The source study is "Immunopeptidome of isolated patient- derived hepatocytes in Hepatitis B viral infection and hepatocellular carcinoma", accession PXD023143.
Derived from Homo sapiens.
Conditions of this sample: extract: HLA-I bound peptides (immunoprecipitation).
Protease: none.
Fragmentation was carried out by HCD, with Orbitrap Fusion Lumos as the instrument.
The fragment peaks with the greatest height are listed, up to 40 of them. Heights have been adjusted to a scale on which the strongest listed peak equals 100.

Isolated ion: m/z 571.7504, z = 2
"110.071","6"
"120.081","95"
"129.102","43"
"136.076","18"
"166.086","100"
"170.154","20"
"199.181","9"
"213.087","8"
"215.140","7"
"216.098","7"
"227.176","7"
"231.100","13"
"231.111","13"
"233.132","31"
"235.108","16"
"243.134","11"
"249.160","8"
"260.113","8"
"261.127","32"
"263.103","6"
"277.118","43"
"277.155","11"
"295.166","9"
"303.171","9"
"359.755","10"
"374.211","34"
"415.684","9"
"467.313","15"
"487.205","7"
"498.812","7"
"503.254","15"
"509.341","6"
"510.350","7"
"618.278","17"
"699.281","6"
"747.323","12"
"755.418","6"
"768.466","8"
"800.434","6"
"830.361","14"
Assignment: M[+15.9949]IIEDETEF 99%
Modifications: oxidation on M1
Formula: C49H75N9O20S
Monoisotopic mass: 1141.4849 Da
Precursor error: +1.2 ppm
Intensity explained: 64%
Protein's organism: Homo sapiens
Observed mass: 1141.486 Da
Ions assigned:
ion	m/z
y1	166.09
b2	261.13
b3	374.21
b4	503.25
b5	618.28
b6	747.32
y2-H2O	277.12
b7-H2O	830.36
a2	233.13
II-CO internal	199.18
ET-H2O internal	213.09
IE-CO internal	215.14
II internal	227.18
ET internal	231.10
IE internal	243.13
IEDE internal	487.21
immonium F	120.08